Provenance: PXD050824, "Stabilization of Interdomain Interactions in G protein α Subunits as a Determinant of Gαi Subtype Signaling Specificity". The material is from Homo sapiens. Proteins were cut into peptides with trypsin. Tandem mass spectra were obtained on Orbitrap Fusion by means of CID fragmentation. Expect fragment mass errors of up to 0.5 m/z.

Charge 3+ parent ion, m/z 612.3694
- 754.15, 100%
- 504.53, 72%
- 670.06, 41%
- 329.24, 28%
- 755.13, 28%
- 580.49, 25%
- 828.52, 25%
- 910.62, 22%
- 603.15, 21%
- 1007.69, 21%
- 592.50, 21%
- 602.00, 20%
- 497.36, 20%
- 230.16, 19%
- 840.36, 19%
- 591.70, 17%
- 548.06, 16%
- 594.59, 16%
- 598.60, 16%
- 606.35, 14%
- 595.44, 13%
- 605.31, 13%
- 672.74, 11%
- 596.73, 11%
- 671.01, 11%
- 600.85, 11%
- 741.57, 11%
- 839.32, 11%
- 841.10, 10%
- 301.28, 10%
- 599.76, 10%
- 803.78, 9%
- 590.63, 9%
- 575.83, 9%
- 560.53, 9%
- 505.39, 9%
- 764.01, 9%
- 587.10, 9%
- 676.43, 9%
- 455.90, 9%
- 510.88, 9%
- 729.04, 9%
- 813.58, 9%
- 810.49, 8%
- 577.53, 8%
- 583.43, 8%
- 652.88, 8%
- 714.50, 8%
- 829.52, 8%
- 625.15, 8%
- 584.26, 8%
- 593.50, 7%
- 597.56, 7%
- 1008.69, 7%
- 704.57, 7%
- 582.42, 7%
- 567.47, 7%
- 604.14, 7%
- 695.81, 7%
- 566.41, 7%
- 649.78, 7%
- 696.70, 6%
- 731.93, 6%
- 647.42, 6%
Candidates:
1) [+229.1629]-VPAPFSPPPSK[+229.1629]PR (confidence 0.99)
Modifications: a TMT 6/10/11-plex tag on the N-terminus and a TMT 6/10/11-plex tag on K11 | Calculated monoisotopic mass: 1834.0871 Da | Precursor error: -0.4 ppm | Bonds covered: 7 of 12 | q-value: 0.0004 | Observed mass: 1834.086 Da | Order not fixed by the main ion series: P2-A3, P4-F5, S10-R13
Marked peaks:
- 754.15, 100% y12^2
- 504.53, 72% y7^2
- 670.06, 41% y10^2
- 329.24, 28% b1
- 755.13, 28% ?
- 580.49, 25% ?
- 828.52, 25% b6
- 910.62, 22% y6
- 603.15, 21% ?
- 1007.69, 21% y7
- 592.50, 21% ?
- 602.00, 20% ?
- 497.36, 20% b3
- 230.16, 19% ?
- 840.36, 19% ?
- 591.70, 17% ?
- 548.06, 16% y8^2
- 594.59, 16% ?
- 598.60, 16% ?
- 606.35, 14% ?
- 595.44, 13% ?
- 605.31, 13% ?
- 672.74, 11% ?
- 596.73, 11% ?
- 671.01, 11% ?
- 600.85, 11% ?
- 741.57, 11% b5
- 839.32, 11% ?
- 841.10, 10% ?
- 301.28, 10% a1
- 599.76, 10% ?
- 803.78, 9% ?
- 590.63, 9% ?
- 575.83, 9% ?
- 560.53, 9% b9^2
- 505.39, 9% ?
- 764.01, 9% ?
- 587.10, 9% ?
- 676.43, 9% ?
- 455.90, 9% y6^2
- 510.88, 9% ?
- 729.04, 9% ?
- 813.58, 9% y5
- 810.49, 8% b6-18
- 577.53, 8% ?
- 583.43, 8% ?
- 652.88, 8% ?
- 714.50, 8% ?
- 829.52, 8% b6+i
- 625.15, 8% ?
- 584.26, 8% ?
- 593.50, 7% ?
- 597.56, 7% ?
- 1008.69, 7% y7+i
- 704.57, 7% ?
- 582.42, 7% ?
- 567.47, 7% ?
- 604.14, 7% ?
- 695.81, 7% ?
- 566.41, 7% a4
- 649.78, 7% ?
- 696.70, 6% ?
- 731.93, 6% ?
- 647.42, 6% ?